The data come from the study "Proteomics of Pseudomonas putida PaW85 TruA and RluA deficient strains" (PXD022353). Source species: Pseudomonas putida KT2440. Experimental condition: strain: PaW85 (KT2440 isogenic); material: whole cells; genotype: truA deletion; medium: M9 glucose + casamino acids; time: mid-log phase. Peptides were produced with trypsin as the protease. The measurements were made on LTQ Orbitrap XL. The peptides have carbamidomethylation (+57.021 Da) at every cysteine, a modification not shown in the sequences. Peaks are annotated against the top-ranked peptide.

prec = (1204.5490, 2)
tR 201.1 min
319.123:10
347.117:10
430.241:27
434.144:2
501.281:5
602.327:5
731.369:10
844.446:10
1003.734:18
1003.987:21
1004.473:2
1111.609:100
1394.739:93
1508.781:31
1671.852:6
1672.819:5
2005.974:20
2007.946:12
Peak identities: 1111.61 is y11 | 1394.74 is y13 | 1508.78 is y14 | 430.24 is y4 | 347.12 is b2 | 319.12 is a2 | 844.45 is y8 | 731.37 is y7 | 1671.85 is y15 | 501.28 is y5 | 602.33 is y6 | 434.14 is b3
Candidate: CWSSDTYNPWPGIIETAPASR (0.99)
Mods: only the fixed ones | Formula: C107H154N28O34S | Calculated mass: 2407.0903 Da | Precursor error: -2.8 ppm | Intensity explained: 80% | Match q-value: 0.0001 | Residues the ladder does not order: C1-W2, S4-T6, P9-W10, P11-I13, P18-R21